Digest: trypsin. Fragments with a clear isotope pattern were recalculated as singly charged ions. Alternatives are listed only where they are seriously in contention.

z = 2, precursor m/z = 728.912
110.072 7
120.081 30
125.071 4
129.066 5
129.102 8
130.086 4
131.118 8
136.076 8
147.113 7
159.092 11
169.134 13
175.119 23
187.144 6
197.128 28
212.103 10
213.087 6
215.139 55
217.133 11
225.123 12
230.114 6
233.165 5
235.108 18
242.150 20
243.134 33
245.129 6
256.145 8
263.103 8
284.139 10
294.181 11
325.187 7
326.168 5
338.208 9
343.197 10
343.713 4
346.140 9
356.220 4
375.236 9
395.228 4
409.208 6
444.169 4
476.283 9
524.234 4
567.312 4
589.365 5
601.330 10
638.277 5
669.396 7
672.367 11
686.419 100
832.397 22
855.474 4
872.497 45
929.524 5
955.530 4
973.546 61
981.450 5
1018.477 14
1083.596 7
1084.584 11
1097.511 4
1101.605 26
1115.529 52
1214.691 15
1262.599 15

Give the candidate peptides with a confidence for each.
EILQTWPLTTVR
ID confidence: confident, 99%

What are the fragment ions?
| m/z | ion |
|---|---|
| 686.42 | y6 |
| 973.55 | y8 |
| 215.14 | a2 |
| 872.50 | y7 |
| 243.13 | b2 |
| 1101.61 | y9 |
| 175.12 | y1 |
| 242.15 | internal-LQ |
| 1214.69 | y10 |
| 225.12 | b2-H2O |
| 1084.58 | y9-NH3 |
| 159.09 | W immonium |
| 343.20 | internal-LQT |
| 212.10 | internal-QT-H2O |
| 284.14 | internal-WP |
| 375.24 | y3 |
| 338.21 | b3-H2O |
| 476.28 | y4 |
| 256.15 | internal-WP-CO |
| 669.40 | y6-NH3 |
| 1083.60 | y9-H2O |
| 325.19 | internal-LQT-H2O |
| 230.11 | internal-QT |
| 589.37 | y5 |
| 343.71 | y6²⁺ |
| 356.22 | b3 |
| 955.53 | y8-H2O |
| 567.31 | b5-H2O |
| 855.47 | y7-NH3 |